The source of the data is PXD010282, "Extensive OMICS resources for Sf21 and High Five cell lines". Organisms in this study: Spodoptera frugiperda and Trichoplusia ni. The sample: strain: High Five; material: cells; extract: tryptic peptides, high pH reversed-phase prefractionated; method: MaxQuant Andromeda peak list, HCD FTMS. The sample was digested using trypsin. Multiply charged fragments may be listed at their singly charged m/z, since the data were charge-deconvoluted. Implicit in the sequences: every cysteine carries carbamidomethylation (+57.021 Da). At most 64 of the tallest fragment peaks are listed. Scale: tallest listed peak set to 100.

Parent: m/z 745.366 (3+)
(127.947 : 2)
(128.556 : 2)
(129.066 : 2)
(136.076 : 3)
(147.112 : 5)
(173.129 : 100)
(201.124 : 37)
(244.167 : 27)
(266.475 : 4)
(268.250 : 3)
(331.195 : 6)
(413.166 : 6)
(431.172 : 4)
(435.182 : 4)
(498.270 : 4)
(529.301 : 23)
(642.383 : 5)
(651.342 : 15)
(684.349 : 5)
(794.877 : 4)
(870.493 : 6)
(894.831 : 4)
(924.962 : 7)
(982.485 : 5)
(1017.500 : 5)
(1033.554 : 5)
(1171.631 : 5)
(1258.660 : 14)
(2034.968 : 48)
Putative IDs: {"SIADTDSSSLSHYVELPTSPK": 0.90}
Chemical formula: C96H152N24O37; Calculated monoisotopic mass: 2233.0750 Da; Share of listed intensity explained: 61%; Bond coverage: 8 of 20; Protein: Nesprin-1-like isoform X1 (LOC113497210, A0A7E5VVT2); Residues: 13258-13278; Organism: Trichoplusia ni; Order not shown by the fragments: S1-I2, A3-H12, V14-E15, P17-T18
Fragment matches: 136.076 Y immonium | 147.112 y1 | 173.129 a2 | 201.124 b2 | 244.167 y2 | 331.195 y3 | 529.301 y5 | 642.383 y6 | 870.493 y8 | 1017.500 y19^2 | 1033.554 y9